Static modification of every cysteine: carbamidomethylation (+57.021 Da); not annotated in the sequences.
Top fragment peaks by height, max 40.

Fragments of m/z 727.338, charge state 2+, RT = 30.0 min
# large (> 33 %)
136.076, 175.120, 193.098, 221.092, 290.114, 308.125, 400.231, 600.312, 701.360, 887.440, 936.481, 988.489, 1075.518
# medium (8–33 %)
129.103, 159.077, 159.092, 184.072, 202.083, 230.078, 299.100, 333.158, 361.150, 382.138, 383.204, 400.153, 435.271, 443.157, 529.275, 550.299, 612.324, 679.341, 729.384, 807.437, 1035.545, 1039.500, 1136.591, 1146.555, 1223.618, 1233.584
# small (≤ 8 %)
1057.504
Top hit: GYSASTWTAEPQR
P(correct): 0.99
Mods: none; Chemical formula: C63H92N18O22; Matched intensity: 74%; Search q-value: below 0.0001; Protein: NECAP PHear domain-containing protein (FUG_LOCUS18803, A0A2H3H3D1); Taxon: Gibberella zeae; Neutral mass: 1452.661 Da
Marked peaks:
ion	m/z
imm(Y)	136.076
internal-SA	159.077
imm(W)	159.092
y1	175.120
a2	193.098
b2	221.092
b3-H2O	290.114
b3	308.125
b4-H2O	361.150
y3-NH3	383.204
y3	400.231
y4	529.275
y5	600.312
y6	701.360
y7	887.440
y8	988.489
y9-H2O	1057.504
y9	1075.518
y10	1146.555
y11	1233.584

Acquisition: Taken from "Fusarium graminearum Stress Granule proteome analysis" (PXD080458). Taxonomy: Fusarium graminearum. The study characterises heat shock-induced stress granule-like structures in the wheat pathogen Fusarium graminearum, using purification followed by RNA-seq and proteomics. Proteins in the stress granule-enriched fraction were compared with whole-cell lysate under heat shock to find putative stress granule components, such as the mRNA export factor FgYra1. Experimental condition: extract: stress granule-enriched fraction. Protease: trypsin. Instrument for these spectra: Q Exactive.